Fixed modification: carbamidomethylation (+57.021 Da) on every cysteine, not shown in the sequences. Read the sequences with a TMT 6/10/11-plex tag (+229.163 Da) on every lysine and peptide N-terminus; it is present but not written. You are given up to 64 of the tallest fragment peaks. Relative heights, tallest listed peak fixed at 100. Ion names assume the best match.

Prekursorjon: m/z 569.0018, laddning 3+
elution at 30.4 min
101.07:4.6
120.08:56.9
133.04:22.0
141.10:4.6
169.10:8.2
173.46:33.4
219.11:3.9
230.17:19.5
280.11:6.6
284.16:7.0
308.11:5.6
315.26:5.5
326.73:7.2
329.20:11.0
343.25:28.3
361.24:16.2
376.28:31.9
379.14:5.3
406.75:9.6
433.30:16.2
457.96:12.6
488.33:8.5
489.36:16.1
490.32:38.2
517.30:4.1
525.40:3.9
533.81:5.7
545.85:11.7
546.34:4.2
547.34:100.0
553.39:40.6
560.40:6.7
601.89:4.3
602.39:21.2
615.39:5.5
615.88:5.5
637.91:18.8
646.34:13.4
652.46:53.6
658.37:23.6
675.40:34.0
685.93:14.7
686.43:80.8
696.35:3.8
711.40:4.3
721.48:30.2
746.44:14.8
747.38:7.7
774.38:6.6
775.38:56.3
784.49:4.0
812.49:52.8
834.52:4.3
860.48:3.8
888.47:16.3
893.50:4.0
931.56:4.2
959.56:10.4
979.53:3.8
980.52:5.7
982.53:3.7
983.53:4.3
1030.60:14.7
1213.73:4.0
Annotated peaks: 376.28 [y1 +K], 433.30 [y2 +G], 490.32 [y3 +G], 547.34 [y4 +G], 675.40 [y5 +Q], 746.44 [y6 +A], 893.50 [y7 +F], 343.25 [b1 +I], 553.39 [b3 +PI], 652.46 [b4 +V], 812.49 [b5 +C], 959.56 [b6 +F], 1030.60 [b7 +A], 658.37 [y5-NH3], 315.26 [a1], 525.40 [a3], 784.49 [a5], 931.56 [a6], 219.11 [internal-FA], 280.11 [internal-CF-CO], 308.11 [internal-CF], 379.14 [internal-CFA], 101.07 [immonium Q], 120.08 [immonium F], 133.04 [immonium C(cam)], 230.17 [tag ion]
First choice: IPIVCFAQGGGK (very high, 99%)
PTMs: only the fixed ones
Chemical formula: C72[13C]8H131N17[15N]2O19S
Calculated mass: 1703.9798 Da
Mass error: +2.2 ppm
Backbone bonds with an ion: 10 of 11
Protein match: Transient receptor potential cation channel subfamily M member 8 (TRPM8, Q7Z2W7)
Protein's organism: Homo sapiens
Order not shown by the fragments: P2-I3

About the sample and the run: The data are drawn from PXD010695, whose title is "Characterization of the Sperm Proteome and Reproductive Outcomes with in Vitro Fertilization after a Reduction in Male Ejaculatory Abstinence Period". The sample was obtained from Homo sapiens. Sample details: material: sperm from semen; clinical group: normal. Proteolysis was carried out with trypsin. Peptides were fragmented with HCD and the spectra were recorded on Orbitrap Fusion.